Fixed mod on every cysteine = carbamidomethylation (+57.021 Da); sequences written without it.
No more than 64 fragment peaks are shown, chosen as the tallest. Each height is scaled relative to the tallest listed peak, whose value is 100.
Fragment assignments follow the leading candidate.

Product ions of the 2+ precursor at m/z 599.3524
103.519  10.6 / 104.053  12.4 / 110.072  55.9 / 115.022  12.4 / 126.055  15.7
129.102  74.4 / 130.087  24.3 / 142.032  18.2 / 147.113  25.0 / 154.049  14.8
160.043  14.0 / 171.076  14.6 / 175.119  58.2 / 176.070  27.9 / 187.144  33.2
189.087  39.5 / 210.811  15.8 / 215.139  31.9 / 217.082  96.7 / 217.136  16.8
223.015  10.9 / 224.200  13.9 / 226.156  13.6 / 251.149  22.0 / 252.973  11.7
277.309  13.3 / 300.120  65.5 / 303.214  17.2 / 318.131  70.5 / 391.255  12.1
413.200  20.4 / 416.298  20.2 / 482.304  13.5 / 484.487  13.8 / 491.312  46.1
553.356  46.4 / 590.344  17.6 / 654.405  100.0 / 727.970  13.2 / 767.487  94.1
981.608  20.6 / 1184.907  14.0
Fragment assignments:
m/z 175.119: y1 +R
m/z 303.214: y2 +K
m/z 416.298: y3 +L
m/z 553.356: y4 +H
m/z 654.405: y5 +T
m/z 767.487: y6 +L
m/z 491.312: y8++ +TL
m/z 217.082: b2 +SE
m/z 318.131: b3 +T
m/z 482.304: y8-H2O++
m/z 300.120: b3-H2O
m/z 413.200: b4-H2O
m/z 189.087: a2
m/z 590.344: parent-H2O++
m/z 187.144: TL-CO internal
m/z 215.139: TL internal
m/z 251.149: HL internal
m/z 110.072: immonium H
Leading candidate: SETLLTHLKR
P(correct): 0.99
Mods: none; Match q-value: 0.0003; From protein: Transcobalamin-2 (TCO2, B5X3C2); Species: Salmo salar; Measured neutral mass: 1196.690 Da; Stretches of unproven order: S1-E2

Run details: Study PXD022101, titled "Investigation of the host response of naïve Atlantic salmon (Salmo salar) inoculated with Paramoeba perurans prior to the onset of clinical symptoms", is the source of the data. This sample is of Salmo salar origin. Experimental condition: material: blood serum. Peptides were generated by digestion with trypsin. Peptides were fragmented with HCD and the spectra were recorded on Q Exactive.